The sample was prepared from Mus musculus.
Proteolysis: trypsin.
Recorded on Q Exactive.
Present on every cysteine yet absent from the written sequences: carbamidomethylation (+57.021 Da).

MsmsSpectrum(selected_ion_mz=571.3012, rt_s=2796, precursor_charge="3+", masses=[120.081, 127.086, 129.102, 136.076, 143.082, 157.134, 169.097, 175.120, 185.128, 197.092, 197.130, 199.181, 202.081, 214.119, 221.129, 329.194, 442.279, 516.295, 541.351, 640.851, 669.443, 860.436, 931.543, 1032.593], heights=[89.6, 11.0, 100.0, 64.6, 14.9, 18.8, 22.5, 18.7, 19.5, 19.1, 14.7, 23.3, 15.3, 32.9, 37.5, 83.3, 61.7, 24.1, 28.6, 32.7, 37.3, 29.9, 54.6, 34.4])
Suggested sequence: VNSMTFTFDKVLPGR
Probability: 0.99
Other contenders: none
Mods: none
Elemental formula: C77H122N20O22S
Monoisotopic mass: 1710.8763 Da
Share of listed intensity explained: 57%
Bond coverage: 9 of 14
From protein: BOS complex subunit NOMO1 (Nomo1, Q6GQT9)
Position in protein: 532-546
Protein's organism: Mus musculus
Residues the ladder does not order: V1-N2, S3-M4, T5-F6, F8-D9, P13-G14
Ion assignments: y1 = 175.120, y3 = 329.194, y4 = 442.279, y5 = 541.351, y6 = 669.443, y8 = 931.543, y9 = 1032.593, y11^2 = 640.851, b2 = 214.119, b2-NH3 = 197.092, NS internal = 202.081, imm F = 120.081